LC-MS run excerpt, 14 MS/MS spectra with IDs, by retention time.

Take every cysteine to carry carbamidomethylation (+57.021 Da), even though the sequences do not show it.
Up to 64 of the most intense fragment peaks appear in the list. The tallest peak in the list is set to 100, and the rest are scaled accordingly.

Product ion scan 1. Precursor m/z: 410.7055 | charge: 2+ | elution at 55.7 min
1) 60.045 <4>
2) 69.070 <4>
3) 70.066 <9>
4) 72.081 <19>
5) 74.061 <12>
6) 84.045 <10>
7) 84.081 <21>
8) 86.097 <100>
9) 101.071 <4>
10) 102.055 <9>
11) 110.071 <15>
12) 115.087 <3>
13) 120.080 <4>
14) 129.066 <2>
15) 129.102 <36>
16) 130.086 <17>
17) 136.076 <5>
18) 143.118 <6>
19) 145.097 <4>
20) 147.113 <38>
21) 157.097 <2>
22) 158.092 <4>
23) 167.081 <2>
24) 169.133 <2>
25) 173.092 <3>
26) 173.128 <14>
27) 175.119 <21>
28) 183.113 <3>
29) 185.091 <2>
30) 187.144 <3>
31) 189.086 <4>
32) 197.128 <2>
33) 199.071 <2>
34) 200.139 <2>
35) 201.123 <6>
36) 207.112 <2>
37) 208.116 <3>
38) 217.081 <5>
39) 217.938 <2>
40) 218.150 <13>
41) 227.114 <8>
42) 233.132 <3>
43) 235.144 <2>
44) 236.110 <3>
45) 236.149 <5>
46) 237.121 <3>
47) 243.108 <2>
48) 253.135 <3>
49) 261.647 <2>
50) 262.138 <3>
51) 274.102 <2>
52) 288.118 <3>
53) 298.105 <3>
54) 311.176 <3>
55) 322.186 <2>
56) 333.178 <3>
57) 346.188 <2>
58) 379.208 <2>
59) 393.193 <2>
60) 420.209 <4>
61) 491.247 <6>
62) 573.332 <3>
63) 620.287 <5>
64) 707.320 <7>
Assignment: ISEASDAK
Assignment confidence: 0.99
Error: -1.2 ppm
Fragment ions:
ion	m/z
imm. L/I	86.097
y1+	147.113
y1-H2O+	129.102
imm. K-NH3	84.081
y1-NH3+	130.086
a2+	173.128
y2+	218.150
imm. E-H2O	84.045
imm. E	102.055
y7+	707.320
y5+	491.247
b2+	201.123
int. SE	217.081
y6+	620.287
imm. S	60.045
y4+	420.209
int. SE-CO	189.086
y3+	333.178
y5-H2O++	237.121
b2-H2O+	183.113
int. SEA	288.118
int. ASD	274.102
int. SE-H2O	199.071
y2-H2O+	200.139

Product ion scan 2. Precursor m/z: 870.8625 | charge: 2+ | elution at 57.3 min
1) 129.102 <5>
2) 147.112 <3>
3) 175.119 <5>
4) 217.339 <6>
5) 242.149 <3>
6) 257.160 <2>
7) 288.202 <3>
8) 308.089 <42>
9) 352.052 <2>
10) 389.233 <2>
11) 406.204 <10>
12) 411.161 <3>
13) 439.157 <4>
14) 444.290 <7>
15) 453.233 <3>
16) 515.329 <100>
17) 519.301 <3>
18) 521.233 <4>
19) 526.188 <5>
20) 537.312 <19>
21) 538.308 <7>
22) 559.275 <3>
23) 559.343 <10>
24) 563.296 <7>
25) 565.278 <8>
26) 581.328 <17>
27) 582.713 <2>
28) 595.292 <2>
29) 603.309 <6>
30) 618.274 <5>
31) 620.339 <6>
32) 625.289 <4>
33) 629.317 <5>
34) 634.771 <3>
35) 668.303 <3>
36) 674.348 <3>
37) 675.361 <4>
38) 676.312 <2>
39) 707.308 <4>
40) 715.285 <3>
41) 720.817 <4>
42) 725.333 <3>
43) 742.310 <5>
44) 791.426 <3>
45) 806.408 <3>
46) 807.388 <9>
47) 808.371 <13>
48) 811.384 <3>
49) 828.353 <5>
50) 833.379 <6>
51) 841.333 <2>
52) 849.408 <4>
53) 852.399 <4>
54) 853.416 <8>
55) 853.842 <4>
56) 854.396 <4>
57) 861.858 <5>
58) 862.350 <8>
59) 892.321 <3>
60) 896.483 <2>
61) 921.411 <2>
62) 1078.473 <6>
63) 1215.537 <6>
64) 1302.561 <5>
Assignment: (+42.01)-SGDHSHNDSQIDSGSR
Assignment confidence: 0.90
Error: +0.5 ppm
Fragment ions:
ion	m/z
y4+	406.204
p-NH3++	862.350
y11+	1215.537
y10+	1078.473
y12+	1302.561
y1+	175.119
p-H2O++	861.858
b5+	526.188
b4+	439.157
y8+	849.408
y5+	521.233
b8+	892.321
a4+	411.161

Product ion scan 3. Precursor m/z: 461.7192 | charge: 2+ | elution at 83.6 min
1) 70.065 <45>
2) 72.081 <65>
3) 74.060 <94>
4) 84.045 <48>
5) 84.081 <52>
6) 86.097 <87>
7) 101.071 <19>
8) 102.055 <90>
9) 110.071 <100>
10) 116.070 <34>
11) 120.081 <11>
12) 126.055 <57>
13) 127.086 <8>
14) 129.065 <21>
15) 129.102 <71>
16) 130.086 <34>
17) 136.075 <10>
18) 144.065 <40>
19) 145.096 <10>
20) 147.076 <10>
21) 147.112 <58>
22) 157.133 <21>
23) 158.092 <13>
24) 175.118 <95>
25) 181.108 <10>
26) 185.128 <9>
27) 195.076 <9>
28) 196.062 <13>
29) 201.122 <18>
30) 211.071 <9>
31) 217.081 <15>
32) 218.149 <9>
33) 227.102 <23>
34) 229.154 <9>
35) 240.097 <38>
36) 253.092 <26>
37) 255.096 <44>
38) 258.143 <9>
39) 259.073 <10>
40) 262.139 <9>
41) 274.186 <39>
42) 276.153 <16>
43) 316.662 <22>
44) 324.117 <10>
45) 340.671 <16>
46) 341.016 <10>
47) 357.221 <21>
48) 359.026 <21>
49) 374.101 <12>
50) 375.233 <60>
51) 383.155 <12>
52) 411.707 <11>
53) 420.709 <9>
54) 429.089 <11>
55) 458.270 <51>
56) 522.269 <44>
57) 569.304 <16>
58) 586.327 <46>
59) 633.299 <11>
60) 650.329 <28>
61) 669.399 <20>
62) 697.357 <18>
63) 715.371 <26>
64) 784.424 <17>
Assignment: (+42.01)-TEQM(+15.99)TVR
Assignment confidence: 0.99
Error: +1.4 ppm
Fragment ions:
ion	m/z
y1+	175.118
imm. T	74.060
imm. E	102.055
imm. V	72.081
y3+	375.233
y4-CH4SO+	458.270
imm. E-H2O	84.045
y5-CH4SO+	586.327
y4+	522.269
b2-H2O+	255.096
b1+	144.065
y2+	274.186
a1+	116.070
y5+	650.329
y6-CH4SO+	715.371
y5-H2O++	316.662
y3-H2O+	357.221
imm. Q	101.071
y1-NH3+	158.092
b3-H2O+	383.155
y5-NH3+	633.299

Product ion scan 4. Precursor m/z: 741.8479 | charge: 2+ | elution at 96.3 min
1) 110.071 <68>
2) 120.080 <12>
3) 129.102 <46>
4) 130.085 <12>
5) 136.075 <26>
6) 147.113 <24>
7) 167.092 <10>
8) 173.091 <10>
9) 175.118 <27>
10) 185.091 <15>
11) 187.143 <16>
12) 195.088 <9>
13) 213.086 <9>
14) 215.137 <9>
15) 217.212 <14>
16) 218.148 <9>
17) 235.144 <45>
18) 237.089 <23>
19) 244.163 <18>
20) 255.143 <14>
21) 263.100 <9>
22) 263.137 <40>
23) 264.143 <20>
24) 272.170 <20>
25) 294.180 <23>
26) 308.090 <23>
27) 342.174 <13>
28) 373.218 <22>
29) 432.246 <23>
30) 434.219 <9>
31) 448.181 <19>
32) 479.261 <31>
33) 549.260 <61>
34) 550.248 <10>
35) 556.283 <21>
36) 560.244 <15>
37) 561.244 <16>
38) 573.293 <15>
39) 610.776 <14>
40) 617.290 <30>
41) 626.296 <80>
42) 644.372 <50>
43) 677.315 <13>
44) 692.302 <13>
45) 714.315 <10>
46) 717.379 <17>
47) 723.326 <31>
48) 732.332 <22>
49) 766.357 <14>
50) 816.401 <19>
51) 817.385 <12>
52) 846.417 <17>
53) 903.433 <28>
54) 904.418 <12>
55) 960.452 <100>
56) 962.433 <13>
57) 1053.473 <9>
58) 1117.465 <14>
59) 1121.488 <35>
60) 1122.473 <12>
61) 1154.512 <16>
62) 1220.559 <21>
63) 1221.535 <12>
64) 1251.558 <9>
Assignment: VYVCDEGVEREK
Assignment confidence: 0.99
Error: -0.5 ppm
Fragment ions:
ion	m/z
y1-H2O+	129.102
a2+	235.144
b2+	263.137
y9+	1121.488
imm. Y	136.075
y1+	147.113
y3+	432.246
y10+	1220.559
y7+	846.417
y6+	717.379
y9++	561.244
y10++	610.776
y11++	692.302
y1-NH3+	130.085

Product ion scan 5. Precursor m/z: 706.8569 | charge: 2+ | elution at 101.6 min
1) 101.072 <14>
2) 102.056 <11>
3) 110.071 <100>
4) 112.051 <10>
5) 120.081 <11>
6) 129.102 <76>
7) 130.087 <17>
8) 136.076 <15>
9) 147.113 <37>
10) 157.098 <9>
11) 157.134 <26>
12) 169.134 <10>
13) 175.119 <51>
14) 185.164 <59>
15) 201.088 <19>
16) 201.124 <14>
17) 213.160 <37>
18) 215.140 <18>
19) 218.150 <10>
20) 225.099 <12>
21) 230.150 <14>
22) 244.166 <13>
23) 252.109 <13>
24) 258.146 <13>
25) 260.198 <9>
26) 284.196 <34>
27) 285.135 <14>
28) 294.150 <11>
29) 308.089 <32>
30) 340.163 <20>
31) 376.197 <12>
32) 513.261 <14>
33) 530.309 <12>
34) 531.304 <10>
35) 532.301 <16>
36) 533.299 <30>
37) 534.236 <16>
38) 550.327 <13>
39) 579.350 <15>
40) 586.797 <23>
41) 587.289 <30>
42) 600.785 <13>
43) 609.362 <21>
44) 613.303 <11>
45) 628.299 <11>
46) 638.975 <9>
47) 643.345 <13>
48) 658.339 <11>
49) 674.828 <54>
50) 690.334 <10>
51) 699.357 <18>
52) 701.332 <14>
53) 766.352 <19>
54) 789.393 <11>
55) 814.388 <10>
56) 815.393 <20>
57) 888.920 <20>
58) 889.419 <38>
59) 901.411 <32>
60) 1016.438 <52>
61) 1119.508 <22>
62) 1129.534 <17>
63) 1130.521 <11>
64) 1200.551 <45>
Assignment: VIAIDSDSVHNSR
Assignment confidence: 0.90
Error: -4.5 ppm
Fragment ions:
ion	m/z
imm. H	110.071
a2+	185.164
y9+	1016.438
y1+	175.119
y11+	1200.551
b2+	213.160
b3+	284.196
y8+	901.411
y6+	699.357
y10+	1129.534
y4+	513.261
y11++	600.785
y3+	376.197
y7+	814.388

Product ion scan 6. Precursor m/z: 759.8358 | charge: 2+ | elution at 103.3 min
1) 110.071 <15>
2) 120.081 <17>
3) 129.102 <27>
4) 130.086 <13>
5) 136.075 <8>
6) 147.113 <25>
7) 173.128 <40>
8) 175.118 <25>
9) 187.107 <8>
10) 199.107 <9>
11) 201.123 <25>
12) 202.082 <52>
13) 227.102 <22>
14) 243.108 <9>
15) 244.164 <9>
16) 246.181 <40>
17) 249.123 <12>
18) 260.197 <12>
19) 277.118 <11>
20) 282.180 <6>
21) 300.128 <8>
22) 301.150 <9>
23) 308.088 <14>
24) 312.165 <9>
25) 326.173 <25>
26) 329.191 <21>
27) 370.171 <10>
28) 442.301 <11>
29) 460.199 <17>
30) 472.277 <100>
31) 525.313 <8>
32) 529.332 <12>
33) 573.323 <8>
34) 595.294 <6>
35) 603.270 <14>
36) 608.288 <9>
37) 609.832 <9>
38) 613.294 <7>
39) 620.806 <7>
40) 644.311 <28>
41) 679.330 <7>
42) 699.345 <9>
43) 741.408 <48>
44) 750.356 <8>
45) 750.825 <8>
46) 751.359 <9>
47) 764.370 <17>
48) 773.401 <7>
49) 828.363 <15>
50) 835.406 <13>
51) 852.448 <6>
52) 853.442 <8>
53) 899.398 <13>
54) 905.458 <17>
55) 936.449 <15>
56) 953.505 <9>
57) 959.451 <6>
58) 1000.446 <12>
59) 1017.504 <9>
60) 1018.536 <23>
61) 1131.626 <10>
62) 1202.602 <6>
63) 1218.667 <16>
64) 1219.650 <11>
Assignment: FENQTAGYTNM(+15.99)AR
Assignment confidence: 0.90
Error: +0.1 ppm
Fragment ions:
ion	m/z
y1+	175.118
y3-CH4SO+	329.191
imm. F	120.081
y7-CH4SO+	764.370
y7+	828.363
y9-CH4SO+	936.449
y8-CH4SO+	835.406
y8+	899.398
y9+	1000.446
a2+	249.123
b2+	277.118
y5+	608.288
imm. Y	136.075
p-H2O++	750.825

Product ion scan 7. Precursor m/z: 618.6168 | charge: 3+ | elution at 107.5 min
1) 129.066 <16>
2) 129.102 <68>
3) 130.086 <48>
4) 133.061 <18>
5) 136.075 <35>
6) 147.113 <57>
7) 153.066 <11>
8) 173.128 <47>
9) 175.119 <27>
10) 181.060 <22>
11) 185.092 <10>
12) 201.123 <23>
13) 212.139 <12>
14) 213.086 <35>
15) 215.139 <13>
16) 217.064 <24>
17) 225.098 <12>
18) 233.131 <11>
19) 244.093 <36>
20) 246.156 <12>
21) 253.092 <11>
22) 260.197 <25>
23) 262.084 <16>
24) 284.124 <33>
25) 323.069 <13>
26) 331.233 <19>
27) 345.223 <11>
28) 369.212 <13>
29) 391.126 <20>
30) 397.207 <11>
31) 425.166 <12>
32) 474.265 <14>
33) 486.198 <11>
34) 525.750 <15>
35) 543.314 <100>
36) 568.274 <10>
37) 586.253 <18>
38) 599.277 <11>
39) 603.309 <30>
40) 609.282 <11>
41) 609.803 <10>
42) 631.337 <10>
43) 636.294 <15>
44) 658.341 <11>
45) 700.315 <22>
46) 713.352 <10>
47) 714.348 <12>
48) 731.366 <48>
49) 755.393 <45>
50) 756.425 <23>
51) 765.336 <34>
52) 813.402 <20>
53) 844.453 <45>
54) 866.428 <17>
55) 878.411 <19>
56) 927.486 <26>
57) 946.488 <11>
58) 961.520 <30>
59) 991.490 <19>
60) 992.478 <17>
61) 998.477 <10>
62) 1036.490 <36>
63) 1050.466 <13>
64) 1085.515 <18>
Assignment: M(+15.99)NGALEHSDQPDPDAIK
Assignment confidence: 0.99
Error: +1.3 ppm
Fragment ions:
ion	m/z
y5+	543.314
y1-H2O+	129.102
y1+	147.113
y1-NH3+	130.086
y7+	755.393
int. PDA	284.124
y2+	260.197
y3+	331.233
y10+	1085.515
y8-NH3+	866.428
b2+	262.084
int. PDPD	425.166
b9++	486.198
int. PDAI	397.207
y6+	658.341
y9+	998.477
b6-CH4SO+	568.274
Looks chimeric with: DQM(+15.99)LQEEVAR (2+, m/z 617.79): y1+ 175.119, b2+ 244.093, y2+ 246.156, y3+ 345.223, b3+ 391.126, y4+ 474.265, y5+ 603.309, y6+ 731.366, y7+ 844.453, y8+ 991.490

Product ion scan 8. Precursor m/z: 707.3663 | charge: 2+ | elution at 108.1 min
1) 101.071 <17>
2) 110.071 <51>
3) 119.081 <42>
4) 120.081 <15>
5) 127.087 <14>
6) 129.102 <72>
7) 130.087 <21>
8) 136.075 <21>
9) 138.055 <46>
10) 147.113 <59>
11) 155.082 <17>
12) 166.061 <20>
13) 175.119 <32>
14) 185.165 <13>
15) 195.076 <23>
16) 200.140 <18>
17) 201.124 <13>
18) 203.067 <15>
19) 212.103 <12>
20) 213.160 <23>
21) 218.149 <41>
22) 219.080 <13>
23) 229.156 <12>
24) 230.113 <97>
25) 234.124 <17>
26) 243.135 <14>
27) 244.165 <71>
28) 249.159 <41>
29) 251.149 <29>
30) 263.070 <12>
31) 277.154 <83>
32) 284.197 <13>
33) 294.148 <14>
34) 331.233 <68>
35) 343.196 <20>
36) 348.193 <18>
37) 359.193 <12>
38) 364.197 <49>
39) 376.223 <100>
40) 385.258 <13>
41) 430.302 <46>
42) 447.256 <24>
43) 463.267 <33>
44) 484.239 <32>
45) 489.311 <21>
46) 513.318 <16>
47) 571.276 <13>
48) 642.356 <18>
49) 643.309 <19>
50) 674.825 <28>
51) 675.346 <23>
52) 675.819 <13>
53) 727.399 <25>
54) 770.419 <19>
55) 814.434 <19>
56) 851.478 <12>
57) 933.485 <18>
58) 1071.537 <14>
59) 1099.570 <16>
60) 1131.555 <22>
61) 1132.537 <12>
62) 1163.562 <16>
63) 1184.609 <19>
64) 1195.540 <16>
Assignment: TQLEQSPTAVDPK
Assignment confidence: 0.99
Error: +2.3 ppm
Fragment ions:
ion	m/z
b2+	230.113
y1-H2O+	129.102
y2+	244.165
y1+	147.113
y7++	364.197
int. PTAVD	484.239
y7+	727.399
y1-NH3+	130.087
b3+	343.196
y8+	814.434
y11+	1184.609
imm. Q	101.071
y10+	1071.537
b2-H2O+	212.103
y3+	359.193

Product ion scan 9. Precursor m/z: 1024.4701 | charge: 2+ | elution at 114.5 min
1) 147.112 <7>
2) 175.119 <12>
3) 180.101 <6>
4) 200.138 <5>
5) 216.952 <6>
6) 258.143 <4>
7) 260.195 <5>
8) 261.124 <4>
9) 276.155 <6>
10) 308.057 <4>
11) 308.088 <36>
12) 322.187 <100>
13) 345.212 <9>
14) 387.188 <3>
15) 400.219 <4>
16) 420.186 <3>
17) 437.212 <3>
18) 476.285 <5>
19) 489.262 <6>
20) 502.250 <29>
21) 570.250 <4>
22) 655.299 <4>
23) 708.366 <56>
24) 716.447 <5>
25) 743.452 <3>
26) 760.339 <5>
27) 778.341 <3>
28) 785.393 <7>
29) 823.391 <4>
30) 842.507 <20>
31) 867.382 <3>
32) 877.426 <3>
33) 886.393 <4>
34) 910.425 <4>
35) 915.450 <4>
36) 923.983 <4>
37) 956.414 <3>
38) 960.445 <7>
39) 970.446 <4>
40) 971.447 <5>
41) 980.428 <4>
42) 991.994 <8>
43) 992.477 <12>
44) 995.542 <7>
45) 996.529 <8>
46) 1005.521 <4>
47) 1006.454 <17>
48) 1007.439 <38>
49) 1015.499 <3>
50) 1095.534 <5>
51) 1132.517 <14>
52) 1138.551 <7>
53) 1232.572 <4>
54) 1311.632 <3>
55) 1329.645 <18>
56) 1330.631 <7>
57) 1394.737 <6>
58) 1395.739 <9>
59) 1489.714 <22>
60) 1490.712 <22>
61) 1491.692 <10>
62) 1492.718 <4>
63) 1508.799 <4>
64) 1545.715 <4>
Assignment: IM(+15.99)QNTDPHSQEYVDNLK
Assignment confidence: 0.90
Error: -2.9 ppm
Fragment ions:
ion	m/z
y11+	1329.645
y1+	147.112
y4+	489.262
y9+	1095.534
y2+	260.195
b6-CH4SO+	655.299
y10+	1232.572
b2+	261.124
y13+	1545.715
y11-H2O+	1311.632

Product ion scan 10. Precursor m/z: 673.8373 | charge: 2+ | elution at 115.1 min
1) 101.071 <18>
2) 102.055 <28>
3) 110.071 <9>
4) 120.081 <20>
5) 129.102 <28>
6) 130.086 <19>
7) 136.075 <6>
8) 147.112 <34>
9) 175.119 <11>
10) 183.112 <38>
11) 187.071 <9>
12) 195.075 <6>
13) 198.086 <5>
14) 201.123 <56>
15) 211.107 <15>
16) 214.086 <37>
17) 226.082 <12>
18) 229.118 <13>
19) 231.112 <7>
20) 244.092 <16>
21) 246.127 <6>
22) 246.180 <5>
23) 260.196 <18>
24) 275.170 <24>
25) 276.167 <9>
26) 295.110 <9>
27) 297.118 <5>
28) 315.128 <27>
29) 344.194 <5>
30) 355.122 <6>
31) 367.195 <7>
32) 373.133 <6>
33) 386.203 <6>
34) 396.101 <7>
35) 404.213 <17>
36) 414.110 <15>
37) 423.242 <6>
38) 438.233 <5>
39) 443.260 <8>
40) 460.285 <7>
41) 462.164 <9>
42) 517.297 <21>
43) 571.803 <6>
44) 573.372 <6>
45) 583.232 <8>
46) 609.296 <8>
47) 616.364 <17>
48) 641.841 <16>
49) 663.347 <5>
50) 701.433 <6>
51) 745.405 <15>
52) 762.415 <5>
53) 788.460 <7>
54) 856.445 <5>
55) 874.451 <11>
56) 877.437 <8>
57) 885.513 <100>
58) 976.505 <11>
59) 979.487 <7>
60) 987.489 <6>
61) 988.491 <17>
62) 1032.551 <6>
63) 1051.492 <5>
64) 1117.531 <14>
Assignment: ADQM(+15.99)PSQLAITR
Assignment confidence: 0.90
Error: -4.4 ppm
Fragment ions:
ion	m/z
y8+	885.513
b3+	315.128
imm. Q	101.071
p-CH4SO++	641.841
y1+	175.119
b4+	462.164
b2+	187.071
y2+	276.167
y8++	443.260
y4+	460.285
y7+	788.460
y10-H2O++	571.803
y6+	701.433
y5+	573.372
y9+	1032.551
b3-H2O+	297.118
Looks chimeric with: EVENEEVLEGAK (2+, m/z 673.33): y1+ 147.112, b2+ 229.118, y3+ 275.170, y4+ 404.213, y5+ 517.297, y6+ 616.364, y7+ 745.405, y8+ 874.451, y9+ 988.491, y10+ 1117.531

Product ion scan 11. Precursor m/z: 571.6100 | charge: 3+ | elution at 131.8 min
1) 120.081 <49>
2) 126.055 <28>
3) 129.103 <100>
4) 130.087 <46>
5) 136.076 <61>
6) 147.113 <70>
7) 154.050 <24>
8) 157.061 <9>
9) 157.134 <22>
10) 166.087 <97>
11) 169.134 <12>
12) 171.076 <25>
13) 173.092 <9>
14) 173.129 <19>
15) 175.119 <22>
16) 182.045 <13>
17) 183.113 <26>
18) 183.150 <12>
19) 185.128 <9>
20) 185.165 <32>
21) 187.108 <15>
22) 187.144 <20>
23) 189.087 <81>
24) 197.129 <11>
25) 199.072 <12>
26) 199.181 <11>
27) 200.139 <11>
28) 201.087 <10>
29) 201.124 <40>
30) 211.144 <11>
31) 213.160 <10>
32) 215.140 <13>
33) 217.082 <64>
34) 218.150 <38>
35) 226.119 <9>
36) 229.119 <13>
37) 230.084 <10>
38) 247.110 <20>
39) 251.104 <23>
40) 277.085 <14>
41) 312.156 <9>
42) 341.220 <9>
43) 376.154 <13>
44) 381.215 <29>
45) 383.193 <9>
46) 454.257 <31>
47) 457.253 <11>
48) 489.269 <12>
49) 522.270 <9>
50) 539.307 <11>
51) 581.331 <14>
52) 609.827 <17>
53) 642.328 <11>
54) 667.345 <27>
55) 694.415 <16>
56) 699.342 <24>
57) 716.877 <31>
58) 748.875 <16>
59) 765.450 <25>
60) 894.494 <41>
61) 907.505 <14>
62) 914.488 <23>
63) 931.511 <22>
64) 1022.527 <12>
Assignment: SEVDM(+15.99)LDIRQEYAK
Assignment confidence: 0.99
Error: -0.3 ppm
Fragment ions:
ion	m/z
y1-H2O+	129.103
a2+	189.087
y1+	147.113
b2+	217.082
imm. Y	136.076
y1-NH3+	130.087
y2-NH3+	201.124
y2+	218.150
y7++	454.257
y12-CH4SO++	716.877
y3+	381.215
y11-CH4SO++	667.345
y11++	699.342
y12++	748.875
y7+	907.505
y8+	1022.527
b2-H2O+	199.072
y2-H2O+	200.139
Looks chimeric with: VM(+15.99)EALSLYAK (2+, m/z 570.80): b2+ 247.110, b3+ 376.154, y5+ 581.331, y6+ 694.415, y7+ 765.450, y8+ 894.494

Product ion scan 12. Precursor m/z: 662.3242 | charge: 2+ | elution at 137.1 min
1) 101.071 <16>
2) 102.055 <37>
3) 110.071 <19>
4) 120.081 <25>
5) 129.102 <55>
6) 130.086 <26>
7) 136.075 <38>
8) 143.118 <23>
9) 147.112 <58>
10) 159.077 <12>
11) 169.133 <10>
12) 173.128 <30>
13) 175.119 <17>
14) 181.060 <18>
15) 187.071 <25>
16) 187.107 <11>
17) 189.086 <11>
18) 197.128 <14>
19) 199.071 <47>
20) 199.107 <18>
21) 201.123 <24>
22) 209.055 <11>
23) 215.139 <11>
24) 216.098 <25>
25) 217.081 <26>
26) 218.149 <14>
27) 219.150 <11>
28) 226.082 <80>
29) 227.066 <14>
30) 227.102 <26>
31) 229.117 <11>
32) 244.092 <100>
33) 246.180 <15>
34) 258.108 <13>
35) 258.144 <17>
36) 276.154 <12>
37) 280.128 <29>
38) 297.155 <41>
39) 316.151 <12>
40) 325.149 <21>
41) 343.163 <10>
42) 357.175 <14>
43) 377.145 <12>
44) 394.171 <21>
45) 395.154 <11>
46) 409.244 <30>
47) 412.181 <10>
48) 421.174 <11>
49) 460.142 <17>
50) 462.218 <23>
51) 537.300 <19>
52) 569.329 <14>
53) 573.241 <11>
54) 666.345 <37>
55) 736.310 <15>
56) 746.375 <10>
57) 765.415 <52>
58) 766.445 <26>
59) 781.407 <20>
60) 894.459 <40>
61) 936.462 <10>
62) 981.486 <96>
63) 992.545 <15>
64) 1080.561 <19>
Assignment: ENVSEVEQYVK
Assignment confidence: 0.99
Error: -1.2 ppm
Fragment ions:
ion	m/z
b2+	244.092
y8+	981.486
b2-H2O+	226.082
y1+	147.112
y1-H2O+	129.102
y6+	765.415
int. SE-H2O	199.071
y7+	894.459
imm. Y	136.075
y5+	666.345
a1+	102.055
y3+	409.244
y1-NH3+	130.086
int. SE	217.081
a2+	216.098
int. EV-CO	201.123
b3-H2O+	325.149
y9+	1080.561
y4+	537.300
imm. Q	101.071
y2+	246.180
b2-NH3+	227.066
int. VEQ	357.175
int. EQ	258.108
int. VSE	316.151
int. VS	187.107
int. EV	229.117
int. EQY	421.174
int. SE-CO	189.086
b3+	343.163
b4-H2O+	412.181

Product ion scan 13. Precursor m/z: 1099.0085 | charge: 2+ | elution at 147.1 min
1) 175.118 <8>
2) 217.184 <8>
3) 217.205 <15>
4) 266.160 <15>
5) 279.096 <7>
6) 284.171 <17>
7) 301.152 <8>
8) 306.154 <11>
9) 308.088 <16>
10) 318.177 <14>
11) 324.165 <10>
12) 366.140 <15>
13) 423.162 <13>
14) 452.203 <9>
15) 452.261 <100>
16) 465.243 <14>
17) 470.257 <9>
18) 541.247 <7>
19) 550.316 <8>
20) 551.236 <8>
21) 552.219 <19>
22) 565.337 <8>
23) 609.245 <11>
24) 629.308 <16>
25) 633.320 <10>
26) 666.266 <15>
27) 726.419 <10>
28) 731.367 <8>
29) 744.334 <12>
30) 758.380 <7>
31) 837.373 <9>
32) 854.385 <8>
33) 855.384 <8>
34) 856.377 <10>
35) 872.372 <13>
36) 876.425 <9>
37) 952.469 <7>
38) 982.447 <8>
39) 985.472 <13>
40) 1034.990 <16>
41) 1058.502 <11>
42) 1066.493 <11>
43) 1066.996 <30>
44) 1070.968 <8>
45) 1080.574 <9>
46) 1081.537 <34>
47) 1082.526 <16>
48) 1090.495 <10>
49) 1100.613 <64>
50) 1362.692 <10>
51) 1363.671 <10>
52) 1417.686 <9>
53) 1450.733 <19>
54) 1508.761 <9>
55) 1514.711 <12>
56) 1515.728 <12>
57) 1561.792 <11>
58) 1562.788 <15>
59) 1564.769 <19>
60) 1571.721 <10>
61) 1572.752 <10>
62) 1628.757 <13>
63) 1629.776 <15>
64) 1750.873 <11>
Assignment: GPGGNWGGPPGSEM(+15.99)TFSIPAHK
Assignment confidence: 0.90
Error: -1.5 ppm
Fragment ions:
ion	m/z
y4+	452.261
p-CH4SO++	1066.996
y16-CH4SO+	1564.769
b6-NH3+	552.219
y2+	284.171
y2-H2O+	266.160
b8-NH3+	666.266
b5-NH3+	366.140
y16+	1628.757
y14+	1514.711
int. PAH	306.154
b7-NH3+	609.245
p-NH3++	1090.495
y15+	1571.721
y13+	1417.686
b6-H2O+	551.236
y5+	565.337

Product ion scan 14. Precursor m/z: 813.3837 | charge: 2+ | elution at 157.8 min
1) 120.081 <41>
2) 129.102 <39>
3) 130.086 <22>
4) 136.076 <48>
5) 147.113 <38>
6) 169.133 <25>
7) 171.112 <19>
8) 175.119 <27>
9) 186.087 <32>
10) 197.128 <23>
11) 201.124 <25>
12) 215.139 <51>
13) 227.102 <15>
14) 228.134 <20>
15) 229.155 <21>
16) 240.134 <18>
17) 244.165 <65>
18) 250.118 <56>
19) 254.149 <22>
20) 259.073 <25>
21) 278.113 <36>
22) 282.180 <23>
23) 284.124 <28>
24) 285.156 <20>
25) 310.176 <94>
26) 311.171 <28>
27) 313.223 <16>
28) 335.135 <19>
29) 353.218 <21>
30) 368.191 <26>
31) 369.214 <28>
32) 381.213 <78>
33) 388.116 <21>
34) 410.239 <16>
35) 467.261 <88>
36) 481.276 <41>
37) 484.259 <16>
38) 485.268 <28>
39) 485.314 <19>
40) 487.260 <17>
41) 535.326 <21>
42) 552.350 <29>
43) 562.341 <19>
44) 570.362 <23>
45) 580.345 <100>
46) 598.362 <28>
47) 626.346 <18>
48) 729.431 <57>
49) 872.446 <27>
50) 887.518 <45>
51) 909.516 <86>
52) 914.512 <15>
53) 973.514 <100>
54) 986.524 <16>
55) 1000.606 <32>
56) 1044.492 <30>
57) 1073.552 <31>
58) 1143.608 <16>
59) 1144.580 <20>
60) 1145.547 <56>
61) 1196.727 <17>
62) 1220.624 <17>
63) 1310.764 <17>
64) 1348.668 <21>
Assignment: NYGFDDGQPCLIVK
Assignment confidence: 0.90
Error: -1.7 ppm
Fragment ions:
ion	m/z
y6+	729.431
a2+	250.118
imm. Y	136.076
imm. F	120.081
y1-H2O+	129.102
y1+	147.113
b2+	278.113
y1-NH3+	130.086
y2-NH3+	229.155
b3+	335.135
y8+	914.512

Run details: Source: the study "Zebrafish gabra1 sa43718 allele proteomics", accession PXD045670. The analysed material came from Danio rerio. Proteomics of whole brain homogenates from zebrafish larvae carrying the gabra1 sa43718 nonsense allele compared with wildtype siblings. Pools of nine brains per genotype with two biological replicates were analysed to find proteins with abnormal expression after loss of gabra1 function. The sample: material: whole brain homogenate. For digestion, trypsin was used. The mass spectrometer used for acquisition was Q Exactive.